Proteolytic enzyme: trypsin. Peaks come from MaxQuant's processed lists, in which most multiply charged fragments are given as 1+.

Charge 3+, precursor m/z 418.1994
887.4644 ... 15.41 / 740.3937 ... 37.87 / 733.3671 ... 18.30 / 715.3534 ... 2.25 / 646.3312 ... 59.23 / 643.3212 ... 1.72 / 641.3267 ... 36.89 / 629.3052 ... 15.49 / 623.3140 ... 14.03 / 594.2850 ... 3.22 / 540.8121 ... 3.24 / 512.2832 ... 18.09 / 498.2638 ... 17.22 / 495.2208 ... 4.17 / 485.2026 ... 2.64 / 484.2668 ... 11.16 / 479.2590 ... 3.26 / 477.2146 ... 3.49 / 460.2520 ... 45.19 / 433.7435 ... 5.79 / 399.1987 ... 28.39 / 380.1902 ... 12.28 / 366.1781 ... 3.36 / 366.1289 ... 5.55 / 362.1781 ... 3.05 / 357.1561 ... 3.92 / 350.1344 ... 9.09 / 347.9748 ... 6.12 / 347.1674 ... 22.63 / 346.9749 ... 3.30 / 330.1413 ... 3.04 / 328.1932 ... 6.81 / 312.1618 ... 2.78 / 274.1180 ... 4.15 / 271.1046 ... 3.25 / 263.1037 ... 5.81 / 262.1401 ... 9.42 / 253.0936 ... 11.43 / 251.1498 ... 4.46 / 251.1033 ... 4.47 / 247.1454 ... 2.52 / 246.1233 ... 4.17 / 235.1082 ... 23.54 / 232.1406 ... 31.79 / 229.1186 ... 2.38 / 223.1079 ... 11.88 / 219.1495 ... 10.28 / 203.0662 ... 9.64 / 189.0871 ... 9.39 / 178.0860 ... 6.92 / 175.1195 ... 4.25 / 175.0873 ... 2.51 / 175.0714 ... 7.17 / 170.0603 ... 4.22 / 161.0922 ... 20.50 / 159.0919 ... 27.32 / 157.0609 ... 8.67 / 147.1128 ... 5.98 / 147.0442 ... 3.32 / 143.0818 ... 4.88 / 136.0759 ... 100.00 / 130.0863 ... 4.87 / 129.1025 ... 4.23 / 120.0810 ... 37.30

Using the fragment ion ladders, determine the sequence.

The precursor, m/z 418.1994 with charge state 3+, has neutral mass 1251.576 Da.

From a start of water plus a proton (19.018), the y ions read from the C-terminal end:
y1 147.1128: +128.0950 = K
y2 262.1401: +115.0273 = D
y3 399.1987: +137.0586 = H
y4 512.2832: +113.0845 = L/I
y5 641.3267: +129.0435 = E
y6 740.3937: +99.0670 = V
y7 887.4644: +147.0707 = F
What remains between the final y ion and the whole peptide (MH+)? 365.12 = a stretch of undetermined residues

Here is the b series, read from the N-terminus and starting from a proton (1.007):
b2 251.1033: +250.0960 = a mass that would fit S + Y
b3 366.1289: +115.0256 = D

Putting the steps together: [250.0960]DFVELHDK. This is not a full sequence. Leu and Ile weigh the same, so both are written L.

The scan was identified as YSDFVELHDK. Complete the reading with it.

YS weighs 250.095, for the gap of 250.0960.
Total: 1251.577 Da calculated, 1251.576 Da from the precursor.

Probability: 0.99
Annotation: 120.0810 imm. F, 129.1025 y(1)-H2O, 130.0863 y(1)-NH3, 136.0759 imm. Y, 147.1128 y(1), 175.0714 SD-CO internal, 203.0662 SD internal, 219.1495 FV-CO internal, 223.1079 a(2), 229.1186 VE internal, 235.1082 DF-CO internal, 247.1454 FV internal, 251.1033 b(2), 251.1498 LH internal, 253.0936 HD internal, 262.1401 y(2), 263.1037 DF internal, 312.1618 y(5)-H2O++, 350.1344 SDF internal, 366.1289 b(3), 366.1781 LHD internal, 380.1902 ELH internal, 399.1987 y(3), 479.2590 VELH internal, 495.2208 ELHD internal, 512.2832 y(4), 623.3140 y(5)-H2O, 641.3267 y(5), 740.3937 y(6), 887.4644 y(7)